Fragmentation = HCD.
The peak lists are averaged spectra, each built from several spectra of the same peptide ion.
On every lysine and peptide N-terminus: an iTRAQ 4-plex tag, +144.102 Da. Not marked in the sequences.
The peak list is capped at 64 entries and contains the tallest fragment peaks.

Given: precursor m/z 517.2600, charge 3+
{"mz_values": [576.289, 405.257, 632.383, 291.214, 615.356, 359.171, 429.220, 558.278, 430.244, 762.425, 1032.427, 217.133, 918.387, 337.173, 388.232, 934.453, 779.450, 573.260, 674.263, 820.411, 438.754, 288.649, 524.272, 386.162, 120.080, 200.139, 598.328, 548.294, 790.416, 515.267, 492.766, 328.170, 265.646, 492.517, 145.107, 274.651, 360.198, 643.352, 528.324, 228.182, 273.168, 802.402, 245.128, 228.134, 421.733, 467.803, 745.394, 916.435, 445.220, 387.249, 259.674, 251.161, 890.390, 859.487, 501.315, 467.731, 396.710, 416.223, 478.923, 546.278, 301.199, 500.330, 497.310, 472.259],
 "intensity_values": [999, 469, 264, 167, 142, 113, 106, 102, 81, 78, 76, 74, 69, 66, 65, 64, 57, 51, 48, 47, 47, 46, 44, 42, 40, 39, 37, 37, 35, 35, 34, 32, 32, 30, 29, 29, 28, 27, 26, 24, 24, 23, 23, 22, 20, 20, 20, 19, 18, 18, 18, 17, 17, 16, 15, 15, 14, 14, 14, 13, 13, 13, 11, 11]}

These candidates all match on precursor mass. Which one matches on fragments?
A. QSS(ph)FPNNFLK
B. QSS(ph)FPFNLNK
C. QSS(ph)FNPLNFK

Answer: B, QSS(ph)FPFNLNK. Matched b and y ions by option: 6 for A, 11 for B and 5 for C.

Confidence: 0.95
Other possibilities: QS(ph)SFPFNLNK	0.05
Annotation, assuming the first: 120.080 immonium F, 145.107 whole tag, 200.139 internal NL-CO, 217.133 internal FP-CO, 228.134 internal NL, 245.128 internal FP, 251.161 y3-NH3++, 259.674 y3++, 273.168 b1, 291.214 y1, 359.171 internal PFN, 360.198 b2, 387.249 y2-H2O, 388.232 y2-NH3, 405.257 y2, 429.220 b3-H3PO4, 430.244 y6-NH3++, 438.754 y6++, 472.259 internal PFNL, 500.330 y3-H2O, 501.315 y3-NH3, 576.289 b4-H3PO4, 615.356 y4-NH3, 632.383 y4, 674.263 b4, 762.425 y5-NH3, 779.450 y5, 820.411 b6-H3PO4, 890.390 a6, 918.387 b6, 934.453 b7-H3PO4, 1032.427 b7